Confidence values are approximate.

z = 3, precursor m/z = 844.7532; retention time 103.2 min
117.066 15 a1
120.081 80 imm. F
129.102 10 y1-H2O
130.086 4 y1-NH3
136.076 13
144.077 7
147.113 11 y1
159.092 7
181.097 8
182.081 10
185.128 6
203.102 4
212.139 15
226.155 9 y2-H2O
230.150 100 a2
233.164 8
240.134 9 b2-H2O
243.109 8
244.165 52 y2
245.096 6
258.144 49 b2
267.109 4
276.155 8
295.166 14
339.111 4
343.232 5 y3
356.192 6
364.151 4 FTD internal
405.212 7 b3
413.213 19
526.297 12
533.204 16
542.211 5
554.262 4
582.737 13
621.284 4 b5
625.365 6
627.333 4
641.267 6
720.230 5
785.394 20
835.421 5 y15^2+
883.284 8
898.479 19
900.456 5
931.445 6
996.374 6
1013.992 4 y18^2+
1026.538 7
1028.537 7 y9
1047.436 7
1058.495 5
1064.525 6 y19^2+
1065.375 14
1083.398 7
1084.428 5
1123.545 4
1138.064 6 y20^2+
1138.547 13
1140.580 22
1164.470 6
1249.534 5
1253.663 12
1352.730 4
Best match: [Carbamidomethyl]-SLFTDLEAENDVLHC[Carbamidomethyl]VAFAVPK (unlikely, 35%)
Observed mass: 2531.238 Da

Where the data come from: The sample was obtained from Homo sapiens. Sample conditions: material: blood plasma; clinical group: intubated premature infant with lung injury. Protein digestion was performed with trypsin. Acquisition details: instrument Q Exactive, fragmentation HCD.